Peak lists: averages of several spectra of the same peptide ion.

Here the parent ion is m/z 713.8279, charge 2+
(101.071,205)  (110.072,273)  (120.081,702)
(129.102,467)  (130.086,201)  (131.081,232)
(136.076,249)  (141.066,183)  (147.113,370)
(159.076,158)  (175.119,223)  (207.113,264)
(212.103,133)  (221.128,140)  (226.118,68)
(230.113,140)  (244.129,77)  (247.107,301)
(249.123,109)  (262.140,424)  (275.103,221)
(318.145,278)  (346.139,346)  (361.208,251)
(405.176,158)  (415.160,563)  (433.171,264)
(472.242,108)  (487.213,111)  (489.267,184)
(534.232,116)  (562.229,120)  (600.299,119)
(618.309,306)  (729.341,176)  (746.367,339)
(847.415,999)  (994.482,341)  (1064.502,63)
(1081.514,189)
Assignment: E[Glu->pyro-Glu]YASFTQEQVDK, probability 0.99
Modifications: cyclisation to pyroglutamate on E1; Chemical formula: C63H91N15O23; Calculated monoisotopic mass: 1425.6412 Da; Cleavages seen: 10 of 11; Order not shown by the fragments: E1-Y2
Fragment annotation:
847.415  y7
120.081  immonium F
415.160  b4-H2O
129.102  y1-H2O
262.140  y2
147.113  y1
346.139  b3
994.482  y8
746.367  y6
618.309  y5
247.107  a2
318.145  a3
433.171  b4
361.208  y3
136.076  immonium Y
131.081  internal AS-CO
275.103  b2
101.071  immonium Q
130.086  y1-NH3
1081.514  y9
489.267  y4
141.066  internal AS-H2O
729.341  y6-NH3
159.076  internal AS
405.176  a4
230.113  internal TQ
221.128  internal FT-CO
212.103  internal TQ-H2O
562.229  b5-H2O
600.299  y5-H2O
487.213  internal TQEQ
249.123  internal FT
472.242  y4-NH3
244.129  y2-H2O

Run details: Species of origin: Escherichia coli. Fragmentation mode: HCD.